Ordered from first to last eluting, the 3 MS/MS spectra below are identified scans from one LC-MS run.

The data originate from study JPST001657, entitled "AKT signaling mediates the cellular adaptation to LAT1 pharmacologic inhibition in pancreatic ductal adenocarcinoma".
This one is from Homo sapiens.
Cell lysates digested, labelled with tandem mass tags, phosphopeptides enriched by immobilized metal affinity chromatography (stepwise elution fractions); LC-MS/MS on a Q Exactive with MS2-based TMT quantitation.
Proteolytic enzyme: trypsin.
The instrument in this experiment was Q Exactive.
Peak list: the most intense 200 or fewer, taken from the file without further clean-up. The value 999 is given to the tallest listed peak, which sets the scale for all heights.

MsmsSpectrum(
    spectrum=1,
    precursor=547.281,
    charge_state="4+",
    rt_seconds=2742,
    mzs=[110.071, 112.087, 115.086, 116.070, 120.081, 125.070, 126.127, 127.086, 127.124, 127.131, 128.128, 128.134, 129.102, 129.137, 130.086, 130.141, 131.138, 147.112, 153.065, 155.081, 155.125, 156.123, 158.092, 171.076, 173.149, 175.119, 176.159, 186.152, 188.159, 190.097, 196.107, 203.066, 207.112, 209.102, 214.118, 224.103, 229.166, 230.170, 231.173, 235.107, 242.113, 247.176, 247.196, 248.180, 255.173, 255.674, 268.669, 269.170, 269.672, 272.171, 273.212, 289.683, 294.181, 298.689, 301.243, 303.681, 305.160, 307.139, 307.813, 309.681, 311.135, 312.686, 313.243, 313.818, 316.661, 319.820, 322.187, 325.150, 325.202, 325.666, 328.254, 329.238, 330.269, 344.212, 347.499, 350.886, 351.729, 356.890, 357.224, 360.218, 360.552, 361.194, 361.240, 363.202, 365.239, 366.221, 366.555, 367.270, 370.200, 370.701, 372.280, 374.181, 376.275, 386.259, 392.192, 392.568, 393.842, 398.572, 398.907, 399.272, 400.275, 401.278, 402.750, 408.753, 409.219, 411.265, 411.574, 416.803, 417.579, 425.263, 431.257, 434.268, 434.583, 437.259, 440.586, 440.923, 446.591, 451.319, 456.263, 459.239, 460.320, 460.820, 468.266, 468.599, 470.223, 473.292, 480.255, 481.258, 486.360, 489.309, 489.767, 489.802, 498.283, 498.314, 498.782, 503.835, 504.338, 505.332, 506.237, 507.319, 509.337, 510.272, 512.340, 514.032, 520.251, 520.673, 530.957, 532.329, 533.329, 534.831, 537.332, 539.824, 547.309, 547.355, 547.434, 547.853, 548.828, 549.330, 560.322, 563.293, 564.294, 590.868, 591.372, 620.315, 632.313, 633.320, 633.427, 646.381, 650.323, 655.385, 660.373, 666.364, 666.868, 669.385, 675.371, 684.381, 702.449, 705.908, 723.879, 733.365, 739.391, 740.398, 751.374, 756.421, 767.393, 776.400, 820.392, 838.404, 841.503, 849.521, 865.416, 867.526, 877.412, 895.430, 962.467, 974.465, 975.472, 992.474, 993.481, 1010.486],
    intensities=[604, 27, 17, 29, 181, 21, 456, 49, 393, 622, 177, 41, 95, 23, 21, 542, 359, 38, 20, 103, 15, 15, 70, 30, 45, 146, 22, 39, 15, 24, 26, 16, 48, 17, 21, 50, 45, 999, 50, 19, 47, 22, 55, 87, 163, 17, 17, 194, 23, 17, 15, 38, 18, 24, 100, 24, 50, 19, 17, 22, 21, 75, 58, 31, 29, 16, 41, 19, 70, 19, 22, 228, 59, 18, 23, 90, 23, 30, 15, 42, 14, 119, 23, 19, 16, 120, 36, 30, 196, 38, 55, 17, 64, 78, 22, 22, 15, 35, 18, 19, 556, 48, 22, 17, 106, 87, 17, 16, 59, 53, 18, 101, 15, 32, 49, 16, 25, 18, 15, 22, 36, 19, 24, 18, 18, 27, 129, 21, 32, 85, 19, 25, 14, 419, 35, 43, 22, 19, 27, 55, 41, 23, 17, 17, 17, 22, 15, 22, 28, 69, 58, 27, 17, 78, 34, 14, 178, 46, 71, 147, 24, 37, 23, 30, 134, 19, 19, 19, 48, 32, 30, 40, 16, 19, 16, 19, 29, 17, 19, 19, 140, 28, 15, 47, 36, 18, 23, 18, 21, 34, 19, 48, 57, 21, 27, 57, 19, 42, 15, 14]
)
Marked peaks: 230.170 -> tag ion; 127.131 -> tag reporter; 110.071 -> imm(H); 400.275 -> b2; 130.141 -> tag reporter; 126.127 -> tag reporter; 127.124 -> tag reporter; 131.138 -> tag reporter; 329.238 -> b1; 370.200 -> b5^2+; 269.170 -> b3^2+; 120.081 -> imm(F); 128.128 -> tag reporter; 563.293 -> y5-98; 175.119 -> y1; 739.391 -> b5; 480.255 -> y4; 366.221 -> b6^3+; 361.194 -> b5-18^2+; 409.219 -> y3; 155.081 -> int(PG); 301.243 -> a1; 312.686 -> b4^2+; 560.322 -> int(SDK[+229.1629]); 158.092 -> y1-17; 417.579 -> b8^3+; 537.332 -> b3; 372.280 -> a2; 305.160 -> y2-17; 231.173 -> tag ion 13C; 224.103 -> int(PGS-18); 127.086 -> int(PG-28); 207.112 -> int(SF-28); 650.323 -> y6-98; 401.278 -> b2 13C; 242.113 -> int(PGS); 992.474 -> y10-98; 509.337 -> a3; 322.187 -> y2; 128.134 -> tag reporter; 370.701 -> b5^2+ 13C; 366.555 -> b6^3+ 13C; 398.572 -> b7^3+; 660.373 -> b9-18^2+; 740.398 -> b5 13C; 539.824 -> b6-18^2+; 112.087 -> imm(R-17); 473.292 -> int(DK[+229.1629]); 196.107 -> y3-18^2+; 446.591 -> b9^3+; 564.294 -> y5-98 13C; 303.681 -> b4-18^2+; 129.137 -> tag reporter; 269.672 -> b3^2+ 13C; 392.192 -> y3-17; 481.258 -> y4 13C; 895.430 -> y9-98; 325.666 -> y6-98^2+; 669.385 -> b9^2+; 235.107 -> int(SF); 838.404 -> y8-98; 776.400 -> y13-98^2+; 398.907 -> b7^3+ 13C; 512.340 -> int(K[+229.1629]PG); 209.102 -> int(AH); 203.066 -> int(SD); 675.371 -> y11-98^2+; 751.374 -> y7-98; 993.481 -> y10-98 13C
First choice: [+229.1629]-VAHSDK[+229.1629]PGSTST[+79.9663]ASFR (85%) or [+229.1629]-VAHSDK[+229.1629]PGSTS[+79.9663]TASFR (5%)
Same sequence; the site is what is uncertain.
Chemical formula: C85[13C]8H151N24[15N]2O32P | Protein match: Vesicle-associated membrane protein-associated protein A (VAPA, Q9P0L0) | Measured neutral mass: 2185.095 Da

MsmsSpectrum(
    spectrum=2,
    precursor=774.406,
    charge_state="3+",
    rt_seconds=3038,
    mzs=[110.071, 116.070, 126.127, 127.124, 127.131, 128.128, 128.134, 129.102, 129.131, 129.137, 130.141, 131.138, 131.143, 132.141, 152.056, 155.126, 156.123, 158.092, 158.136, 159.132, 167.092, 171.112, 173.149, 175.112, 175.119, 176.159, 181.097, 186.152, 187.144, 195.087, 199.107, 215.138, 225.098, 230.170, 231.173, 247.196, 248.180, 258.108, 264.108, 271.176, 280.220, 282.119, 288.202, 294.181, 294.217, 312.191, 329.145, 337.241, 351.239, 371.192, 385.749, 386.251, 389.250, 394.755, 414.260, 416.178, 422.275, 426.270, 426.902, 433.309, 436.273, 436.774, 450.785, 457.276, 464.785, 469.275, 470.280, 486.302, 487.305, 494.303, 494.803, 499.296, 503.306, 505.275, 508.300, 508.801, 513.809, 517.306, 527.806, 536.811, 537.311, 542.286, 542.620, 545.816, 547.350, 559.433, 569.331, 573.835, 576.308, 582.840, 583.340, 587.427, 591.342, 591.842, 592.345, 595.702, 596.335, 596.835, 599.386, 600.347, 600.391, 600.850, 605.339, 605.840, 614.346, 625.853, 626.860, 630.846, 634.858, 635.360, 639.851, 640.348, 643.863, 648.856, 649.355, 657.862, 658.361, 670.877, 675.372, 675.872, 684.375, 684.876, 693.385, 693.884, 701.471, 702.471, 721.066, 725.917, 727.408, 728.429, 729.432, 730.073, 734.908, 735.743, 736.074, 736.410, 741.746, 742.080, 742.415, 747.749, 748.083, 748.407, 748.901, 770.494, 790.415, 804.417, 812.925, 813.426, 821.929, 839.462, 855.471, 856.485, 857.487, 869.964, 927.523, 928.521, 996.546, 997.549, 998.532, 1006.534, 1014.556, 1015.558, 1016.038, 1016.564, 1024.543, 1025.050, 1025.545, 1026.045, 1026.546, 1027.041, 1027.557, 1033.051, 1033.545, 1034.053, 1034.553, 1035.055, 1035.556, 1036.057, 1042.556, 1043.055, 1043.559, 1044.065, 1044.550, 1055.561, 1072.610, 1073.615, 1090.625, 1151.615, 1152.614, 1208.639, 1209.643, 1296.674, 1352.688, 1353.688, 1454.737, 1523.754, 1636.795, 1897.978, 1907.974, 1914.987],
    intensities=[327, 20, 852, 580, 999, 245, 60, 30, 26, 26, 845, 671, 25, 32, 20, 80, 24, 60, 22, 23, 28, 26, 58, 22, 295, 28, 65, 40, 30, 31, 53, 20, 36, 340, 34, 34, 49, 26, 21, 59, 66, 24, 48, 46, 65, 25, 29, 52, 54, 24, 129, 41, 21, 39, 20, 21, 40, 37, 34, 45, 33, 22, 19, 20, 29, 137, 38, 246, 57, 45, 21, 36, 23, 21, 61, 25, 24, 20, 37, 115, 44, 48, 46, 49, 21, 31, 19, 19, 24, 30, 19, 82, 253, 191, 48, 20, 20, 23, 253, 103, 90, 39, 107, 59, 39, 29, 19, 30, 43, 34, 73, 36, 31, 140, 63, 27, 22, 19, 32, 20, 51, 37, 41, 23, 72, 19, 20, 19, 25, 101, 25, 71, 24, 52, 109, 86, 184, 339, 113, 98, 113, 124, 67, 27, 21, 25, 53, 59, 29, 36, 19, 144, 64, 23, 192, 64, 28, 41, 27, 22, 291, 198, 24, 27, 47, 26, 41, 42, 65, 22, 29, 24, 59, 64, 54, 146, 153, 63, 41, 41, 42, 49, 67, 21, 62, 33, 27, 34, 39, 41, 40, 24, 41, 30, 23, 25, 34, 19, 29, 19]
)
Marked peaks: 127.131 -> tag reporter; 126.127 -> tag reporter; 130.141 -> tag reporter; 131.138 -> tag reporter; 127.124 -> tag reporter; 230.170 -> tag ion; 742.080 -> p-98^3+ 13C; 110.071 -> imm(H); 175.119 -> y1; 1014.556 -> y9; 599.386 -> y5; 486.302 -> y4; 128.128 -> tag reporter; 1015.558 -> y9 13C; 927.523 -> y8; 741.746 -> p-98^3+; 856.485 -> y7; 648.856 -> b9-98^2+; 469.275 -> y4-17; 385.749 -> b3-98^2+; 748.407 -> b11-98^2+; 536.811 -> b7-98^2+; 742.415 -> p-98^3+ 13C2; 605.339 -> b8-98^2+; 728.429 -> y6; 600.391 -> y5 13C; 587.427 -> b1; 701.471 -> b2; 748.901 -> b11-98^2+ 13C; 294.217 -> b1^2+; 181.097 -> int(PT-18); 1026.546 -> b5; 857.487 -> y7 13C; 928.521 -> y8 13C; 649.355 -> b9-98^2+ 13C; 1072.610 -> b7-98; 508.300 -> b6-98^2+; 158.092 -> y1-17; 128.134 -> tag reporter; 605.840 -> b8-98^2+ 13C; 813.426 -> b12-98^2+ 13C; 271.176 -> y2-17; 487.305 -> y4 13C; 351.239 -> b2^2+; 199.107 -> int(PT); 812.925 -> b12-98^2+; 684.375 -> b10-98^2+; 288.202 -> y2; 294.181 -> int(LPT-18); 537.311 -> b7-98^2+ 13C; 1208.639 -> y11; 386.251 -> b3-98^2+ 13C; 1352.688 -> y13; 1209.643 -> y11 13C; 1152.614 -> y10 13C; 470.280 -> y4-17 13C; 684.876 -> b10-98^2+ 13C; 225.098 -> int(HS); 839.462 -> y7-17; 1636.795 -> y16-98; 231.173 -> tag ion 13C; 1151.615 -> y10; 1073.615 -> b7-98 13C; 436.273 -> b4-98^2+; 132.141 -> tag reporter 13C; 559.433 -> a1; 195.087 -> int(GH); 1353.688 -> y13 13C; 187.144 -> int(TI-28); 329.145 -> int(AQE); 1027.557 -> b5 13C; 464.785 -> b5-98^2+; 996.546 -> y9-18; 167.092 -> int(GH-28); 770.494 -> b3-98; 1016.564 -> y9 13C2; 171.112 -> int(PT-28); 129.137 -> tag reporter; 129.131 -> tag reporter; 258.108 -> int(QE); 729.432 -> y6 13C; 131.143 -> tag reporter; 508.801 -> b6-98^2+ 13C; 312.191 -> int(LPT); 576.308 -> y10^2+; 282.119 -> int(SGH); 371.192 -> int(QEL); 436.774 -> b4-98^2+ 13C; 389.250 -> y3; 264.108 -> int(SGH-18); 416.178 -> int(SAQE); 215.138 -> int(TI); 702.471 -> b2 13C
First choice: [+229.1629]-K[+229.1629]NS[+79.9663]TGSGHSAQELPTIR (85%) or [+229.1629]-K[+229.1629]NST[+79.9663]GSGHSAQELPTIR (15%)
Same sequence; the site is what is uncertain.
Chemical formula: C89[13C]8H164N27[15N]2O34P | Protein match: Unconventional prefoldin RPB5 interactor 1 (URI1, O94763) | Measured neutral mass: 2320.196 Da

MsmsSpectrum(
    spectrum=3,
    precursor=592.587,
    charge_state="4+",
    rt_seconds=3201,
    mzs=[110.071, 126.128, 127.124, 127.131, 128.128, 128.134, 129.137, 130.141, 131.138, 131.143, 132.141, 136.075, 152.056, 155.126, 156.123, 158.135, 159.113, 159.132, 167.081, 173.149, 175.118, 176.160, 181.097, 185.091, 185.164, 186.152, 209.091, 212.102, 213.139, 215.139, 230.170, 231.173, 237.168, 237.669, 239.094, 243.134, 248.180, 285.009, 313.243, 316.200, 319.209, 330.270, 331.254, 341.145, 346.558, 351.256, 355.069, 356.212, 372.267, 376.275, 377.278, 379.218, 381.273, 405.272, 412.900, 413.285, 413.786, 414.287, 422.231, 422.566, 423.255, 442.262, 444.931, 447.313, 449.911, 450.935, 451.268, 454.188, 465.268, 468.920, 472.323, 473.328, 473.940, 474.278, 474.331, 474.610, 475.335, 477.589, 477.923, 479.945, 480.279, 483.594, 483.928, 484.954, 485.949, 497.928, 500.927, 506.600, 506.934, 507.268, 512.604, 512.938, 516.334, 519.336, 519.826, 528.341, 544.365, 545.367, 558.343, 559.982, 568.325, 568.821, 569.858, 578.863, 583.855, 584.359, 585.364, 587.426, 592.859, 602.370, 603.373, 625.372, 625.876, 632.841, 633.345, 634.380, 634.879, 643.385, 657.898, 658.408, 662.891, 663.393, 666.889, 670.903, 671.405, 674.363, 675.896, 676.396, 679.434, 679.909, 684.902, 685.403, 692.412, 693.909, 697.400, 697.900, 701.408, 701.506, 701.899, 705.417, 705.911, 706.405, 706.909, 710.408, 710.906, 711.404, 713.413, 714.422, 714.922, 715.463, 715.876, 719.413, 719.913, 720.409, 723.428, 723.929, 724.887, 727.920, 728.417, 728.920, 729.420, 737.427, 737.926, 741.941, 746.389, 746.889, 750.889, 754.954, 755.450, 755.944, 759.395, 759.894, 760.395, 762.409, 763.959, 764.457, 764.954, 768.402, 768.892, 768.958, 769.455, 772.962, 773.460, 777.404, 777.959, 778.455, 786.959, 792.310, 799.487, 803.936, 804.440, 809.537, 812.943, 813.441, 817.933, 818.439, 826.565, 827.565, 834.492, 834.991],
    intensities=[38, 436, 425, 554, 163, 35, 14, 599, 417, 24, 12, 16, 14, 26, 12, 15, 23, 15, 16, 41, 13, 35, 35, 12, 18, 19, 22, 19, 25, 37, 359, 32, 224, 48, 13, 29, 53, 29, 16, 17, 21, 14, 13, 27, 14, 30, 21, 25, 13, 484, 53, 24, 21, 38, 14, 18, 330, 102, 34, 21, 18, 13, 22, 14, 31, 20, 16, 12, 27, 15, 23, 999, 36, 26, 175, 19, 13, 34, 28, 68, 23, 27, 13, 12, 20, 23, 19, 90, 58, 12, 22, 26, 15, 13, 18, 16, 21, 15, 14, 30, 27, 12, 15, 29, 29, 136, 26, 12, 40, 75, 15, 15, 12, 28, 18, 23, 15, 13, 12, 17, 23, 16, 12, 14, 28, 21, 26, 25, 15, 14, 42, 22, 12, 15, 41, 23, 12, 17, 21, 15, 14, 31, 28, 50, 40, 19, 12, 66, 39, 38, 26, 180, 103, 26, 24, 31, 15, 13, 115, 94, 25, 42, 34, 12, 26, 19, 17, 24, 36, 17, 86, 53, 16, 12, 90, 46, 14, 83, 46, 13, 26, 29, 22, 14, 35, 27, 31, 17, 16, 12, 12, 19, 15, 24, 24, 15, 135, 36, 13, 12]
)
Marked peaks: 473.328 -> y2; 130.141 -> tag reporter; 127.131 -> tag reporter; 376.275 -> y1; 126.128 -> tag reporter; 127.124 -> tag reporter; 131.138 -> tag reporter; 230.170 -> tag ion; 413.786 -> b3-98^2+; 237.168 -> y2^2+; 474.331 -> y2 13C; 128.128 -> tag reporter; 584.359 -> y3-18; 826.565 -> b3-98; 728.417 -> b9-98^2+; 414.287 -> b3-98^2+ 13C; 728.920 -> b9-98^2+ 13C; 768.402 -> b9-18^2+; 602.370 -> y3; 377.278 -> y1 13C; 237.669 -> y2^2+ 13C; 768.892 -> b9-17^2+; 684.902 -> b8-98^2+; 215.139 -> int(LE-28); 827.565 -> b3-98 13C; 777.959 -> b10-98^2+; 128.134 -> tag reporter; 422.231 -> b6^3+; 231.173 -> tag ion 13C; 243.134 -> int(LE); 583.855 -> b6-98^2+; 632.841 -> b6^2+; 778.455 -> b10-98^2+ 13C; 341.145 -> int(PNE); 568.325 -> b5^2+; 585.364 -> y3-18 13C; 729.420 -> b9-98^2+ 13C2; 817.933 -> b10-18^2+; 131.143 -> tag reporter; 379.218 -> b5^3+; 634.380 -> b7-98^2+; 685.403 -> b8-98^2+ 13C; 422.566 -> b6^3+ 13C; 674.363 -> b7-18^2+; 212.102 -> int(PN); 633.345 -> b6^2+ 13C; 818.439 -> b10-18^2+ 13C; 634.879 -> b7-98^2+ 13C; 724.887 -> b8-18^2+; 603.373 -> y3 13C; 777.404 -> b9^2+; 129.137 -> tag reporter; 475.335 -> y2 13C2; 834.492 -> b11-98^2+; 519.336 -> b5-98^2+; 372.267 -> b2^2+; 132.141 -> tag reporter 13C; 834.991 -> b11-98^2+ 13C; 568.821 -> b5^2+ 13C; 587.426 -> b1
First choice: [+229.1629]-K[+229.1629]RT[+79.9663]PNETTSVLEPK[+229.1629] (99%)
Chemical formula: C92[13C]12H179N23[15N]3O33P | Protein match: Arginine/serine-rich protein PNISR (PNISR, Q8TF01) | Measured neutral mass: 2366.319 Da